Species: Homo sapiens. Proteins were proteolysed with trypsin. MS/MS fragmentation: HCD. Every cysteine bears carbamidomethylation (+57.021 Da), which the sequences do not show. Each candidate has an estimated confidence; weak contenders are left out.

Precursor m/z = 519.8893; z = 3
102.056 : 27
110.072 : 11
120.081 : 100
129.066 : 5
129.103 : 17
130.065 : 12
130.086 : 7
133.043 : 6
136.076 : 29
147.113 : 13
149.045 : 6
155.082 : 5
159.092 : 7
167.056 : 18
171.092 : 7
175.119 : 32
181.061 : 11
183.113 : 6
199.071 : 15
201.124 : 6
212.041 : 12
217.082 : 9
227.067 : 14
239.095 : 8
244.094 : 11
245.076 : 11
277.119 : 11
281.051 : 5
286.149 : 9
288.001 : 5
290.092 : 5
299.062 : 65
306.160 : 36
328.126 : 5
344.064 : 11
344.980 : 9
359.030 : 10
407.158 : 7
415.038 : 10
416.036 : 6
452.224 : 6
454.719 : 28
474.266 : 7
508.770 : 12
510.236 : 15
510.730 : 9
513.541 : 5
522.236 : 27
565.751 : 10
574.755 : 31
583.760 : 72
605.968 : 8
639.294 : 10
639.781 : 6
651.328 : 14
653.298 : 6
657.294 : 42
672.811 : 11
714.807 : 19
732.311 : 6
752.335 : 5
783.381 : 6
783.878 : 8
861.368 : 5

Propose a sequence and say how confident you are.
EDFEERTESEMR 0.99

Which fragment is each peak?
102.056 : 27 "a1"
110.072 : 11 "?"
120.081 : 100 "Imm-F"
129.066 : 5 "?"
129.103 : 17 "?"
130.065 : 12 "?"
130.086 : 7 "?"
133.043 : 6 "?"
136.076 : 29 "?"
147.113 : 13 "?"
149.045 : 6 "?"
155.082 : 5 "?"
159.092 : 7 "?"
167.056 : 18 "?"
171.092 : 7 "?"
175.119 : 32 "y1"
181.061 : 11 "?"
183.113 : 6 "?"
199.071 : 15 "?"
201.124 : 6 "?"
212.041 : 12 "?"
217.082 : 9 "a2"
227.067 : 14 "b2-H2O"
239.095 : 8 "?"
244.094 : 11 "?"
245.076 : 11 "b2"
277.119 : 11 "int. FE"
281.051 : 5 "?"
286.149 : 9 "int. ER"
288.001 : 5 "?"
290.092 : 5 "?"
299.062 : 65 "?"
306.160 : 36 "y2"
328.126 : 5 "?"
344.064 : 11 "?"
344.980 : 9 "?"
359.030 : 10 "?"
407.158 : 7 "?"
415.038 : 10 "?"
416.036 : 6 "?"
452.224 : 6 "?"
454.719 : 28 "y7++"
474.266 : 7 "?"
508.770 : 12 "?"
510.236 : 15 "y8-H2O++"
510.730 : 9 "y8-NH3++"
513.541 : 5 "?"
522.236 : 27 "y4"
565.751 : 10 "?"
574.755 : 31 "y9-H2O++"
583.760 : 72 "y9++"
605.968 : 8 "?"
639.294 : 10 "?"
639.781 : 6 "?"
651.328 : 14 "?"
653.298 : 6 "?"
657.294 : 42 "y10++"
672.811 : 11 "?"
714.807 : 19 "y11++"
732.311 : 6 "?"
752.335 : 5 "?"
783.381 : 6 "?"
783.878 : 8 "?"
861.368 : 5 "?"

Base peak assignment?
What appears at m/z 120.081 is Imm-F, namely the immonium ion of phenylalanine.

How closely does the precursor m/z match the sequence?
The theoretical value, m/z 519.8877, yields a relative error of +3.1 ppm.